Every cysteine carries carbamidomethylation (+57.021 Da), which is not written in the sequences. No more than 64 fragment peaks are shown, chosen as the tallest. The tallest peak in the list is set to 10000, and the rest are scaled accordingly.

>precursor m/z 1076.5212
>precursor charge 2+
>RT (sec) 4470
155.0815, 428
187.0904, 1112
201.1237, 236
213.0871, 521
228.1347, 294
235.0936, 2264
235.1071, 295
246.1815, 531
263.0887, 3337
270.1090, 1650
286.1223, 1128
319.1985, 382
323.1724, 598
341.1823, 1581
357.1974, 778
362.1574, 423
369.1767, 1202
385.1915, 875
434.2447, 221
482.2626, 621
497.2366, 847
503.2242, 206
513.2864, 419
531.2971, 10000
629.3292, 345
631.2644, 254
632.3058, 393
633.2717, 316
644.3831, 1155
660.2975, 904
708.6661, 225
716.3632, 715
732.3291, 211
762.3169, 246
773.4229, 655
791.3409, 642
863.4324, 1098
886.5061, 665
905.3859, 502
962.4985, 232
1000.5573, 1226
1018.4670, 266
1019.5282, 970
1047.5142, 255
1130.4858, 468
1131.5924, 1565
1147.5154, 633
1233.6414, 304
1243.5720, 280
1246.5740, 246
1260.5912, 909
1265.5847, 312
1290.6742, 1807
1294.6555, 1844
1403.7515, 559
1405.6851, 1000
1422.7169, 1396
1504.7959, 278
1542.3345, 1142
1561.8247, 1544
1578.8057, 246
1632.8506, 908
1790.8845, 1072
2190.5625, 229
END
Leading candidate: MMVPDGVQYMNLEIPGMVK
Confidence: 0.99
Other possibilities: none found
Chemical formula: C94H154N22O27S4 | Calculated monoisotopic mass: 2151.0237 Da | Explained intensity: 62% | Cleavages seen: 14 of 18 | Precursor neutral mass: 2151.028 Da | Cleavage: one end was not made by the enzyme
Peak labels: 155.0815 is int(PG) | 213.0871 is int(PD) | 228.1347 is int(VQ) | 235.0936 is a2 | 246.1815 is y2 | 263.0887 is b2 | 270.1090 is int(PDG) | 286.1223 is int(PGM) | 362.1574 is b3 | 369.1767 is int(VPDG) | 385.1915 is int(PGMV) | 434.2447 is y4 | 497.2366 is int(PDGVQ) | 531.2971 is y5 | 631.2644 is b6 | 644.3831 is y6 | 660.2975 is int(PDGVQY) | 773.4229 is y7 | 886.5061 is y8 | 1000.5573 is y9 | 1131.5924 is y10 | 1294.6555 is y11 | 1405.6851 is y12-NH3 | 1422.7169 is y12 | 1578.8057 is y14 | 1790.8845 is y16

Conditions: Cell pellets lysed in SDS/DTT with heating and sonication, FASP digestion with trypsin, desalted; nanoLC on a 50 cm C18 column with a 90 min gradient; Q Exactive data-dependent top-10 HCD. Sample details: organism: Treponema phagedenis; material: cell pellet. Protein digestion was performed with trypsin. Mass spectrometer: Q Exactive.